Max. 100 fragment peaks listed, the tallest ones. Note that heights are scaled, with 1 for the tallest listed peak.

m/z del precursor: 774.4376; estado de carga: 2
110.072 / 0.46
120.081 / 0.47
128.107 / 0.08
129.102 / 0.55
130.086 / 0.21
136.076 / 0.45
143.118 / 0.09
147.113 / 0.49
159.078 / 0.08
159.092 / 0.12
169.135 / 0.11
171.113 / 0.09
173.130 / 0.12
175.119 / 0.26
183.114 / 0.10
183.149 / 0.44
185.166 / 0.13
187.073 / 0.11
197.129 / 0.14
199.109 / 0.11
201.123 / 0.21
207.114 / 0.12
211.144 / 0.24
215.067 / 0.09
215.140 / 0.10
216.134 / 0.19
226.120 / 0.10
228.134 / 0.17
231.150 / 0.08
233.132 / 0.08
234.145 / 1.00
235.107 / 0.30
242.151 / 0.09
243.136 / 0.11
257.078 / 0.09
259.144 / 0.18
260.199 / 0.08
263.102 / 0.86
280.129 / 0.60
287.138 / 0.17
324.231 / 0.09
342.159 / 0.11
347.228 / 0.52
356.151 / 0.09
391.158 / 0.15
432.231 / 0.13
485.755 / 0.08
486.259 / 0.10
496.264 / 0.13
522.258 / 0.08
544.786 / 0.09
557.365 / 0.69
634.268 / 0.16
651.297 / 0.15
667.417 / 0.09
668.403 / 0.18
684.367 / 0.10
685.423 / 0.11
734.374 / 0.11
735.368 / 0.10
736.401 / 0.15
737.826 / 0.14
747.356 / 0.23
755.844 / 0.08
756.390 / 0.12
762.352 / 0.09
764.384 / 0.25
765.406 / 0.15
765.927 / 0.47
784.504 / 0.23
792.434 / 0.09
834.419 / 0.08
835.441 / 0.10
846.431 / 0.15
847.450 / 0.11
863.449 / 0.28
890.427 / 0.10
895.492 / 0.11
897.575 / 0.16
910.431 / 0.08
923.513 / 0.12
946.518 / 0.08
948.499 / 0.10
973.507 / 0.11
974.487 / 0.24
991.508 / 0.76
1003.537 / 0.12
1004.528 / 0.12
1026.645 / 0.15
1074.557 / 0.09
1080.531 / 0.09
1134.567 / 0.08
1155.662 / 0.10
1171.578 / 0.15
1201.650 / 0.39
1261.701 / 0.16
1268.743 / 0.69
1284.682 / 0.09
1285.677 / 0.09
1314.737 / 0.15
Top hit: KELEEIVQPIISK with a sodium ion in place of a proton (+21.982 Da) (unlocalised)
Estimated probability: 0.90
Observed mass: 1546.861 Da
Fragment annotation: y2 = 234.15 | b2-NH3 = 263.10 | b8 = 991.51 | y11 = 1268.74 | y5 = 557.37 | b2 = 280.13 | y1-H2O = 129.10 | y3 = 347.23 | y1 = 147.11 | parent-NH3^2 = 765.93 | internal PI-CO = 183.15 | b10 = 1201.65 | b7 = 863.45 | b6 = 764.38 | b8-NH3 = 974.49 | internal PI = 211.14 | b6-NH3 = 747.36 | y7 = 784.50 | y1-NH3 = 130.09 | internal IS = 201.12 | y2-H2O = 216.13 | y6-NH3 = 668.40 | internal VQ = 228.13 | b5-NH3 = 634.27 | y8 = 897.58 | b5 = 651.30 | b7-NH3 = 846.43 | b11 = 1314.74 | b7^2 = 432.23 | b8^2 = 496.26 | internal IS-CO = 173.13 | y6 = 685.42 | b8-H2O = 973.51 | internal LE = 243.14 | internal IS-H2O = 183.11 | internal LE-CO = 215.14 | y10 = 1155.66 | internal QP = 226.12 | internal PII = 324.23 | y6-H2O = 667.42 | b9^2 = 544.79 | b4 = 522.26

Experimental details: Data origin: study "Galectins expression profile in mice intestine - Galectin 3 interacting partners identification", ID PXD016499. The biological material was derived from Mus musculus. Conditions of this sample: strain: C57BL/6; material: jejunum enterocytes. The protease used was trypsin. The technique used to fragment the peptides was HCD.